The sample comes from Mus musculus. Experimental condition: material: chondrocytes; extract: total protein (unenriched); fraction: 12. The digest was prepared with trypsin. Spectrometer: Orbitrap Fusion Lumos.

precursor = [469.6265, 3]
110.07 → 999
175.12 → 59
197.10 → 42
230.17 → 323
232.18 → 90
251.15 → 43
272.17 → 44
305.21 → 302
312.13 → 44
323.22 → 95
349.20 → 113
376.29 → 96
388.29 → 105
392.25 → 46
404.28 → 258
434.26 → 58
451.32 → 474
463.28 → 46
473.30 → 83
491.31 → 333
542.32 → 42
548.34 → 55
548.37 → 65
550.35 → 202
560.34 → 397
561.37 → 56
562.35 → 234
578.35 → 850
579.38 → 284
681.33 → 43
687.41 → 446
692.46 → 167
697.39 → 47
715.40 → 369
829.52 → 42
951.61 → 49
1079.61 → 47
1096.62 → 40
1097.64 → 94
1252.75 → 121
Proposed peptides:
1) (tmtpro)-VSSHLQK(tmtpro) 0.99
Mods: a TMTpro tag on the N-terminus and a TMTpro tag on K7 | Theoretical neutral mass: 1405.8538 Da | Bond coverage: 6 of 6 | Residues whose order the peaks leave open: none
Matched peaks:
immonium H: 110.07
internal-HL: 251.15
tag ion: 305.21
internal-SSH: 312.13
b4-H2O++: 349.20
a1+: 376.29
b1+: 404.28
y1+: 451.32
b2-H2O+: 473.30
b2+: 491.31
a3+: 550.35
b3-H2O+: 560.34
y2-H2O+: 561.37
y2-NH3+: 562.35
b3+: 578.35
y2+: 579.38
a4+: 687.41
y3+: 692.46
b4-H2O+: 697.39
b4+: 715.40
y4+: 829.52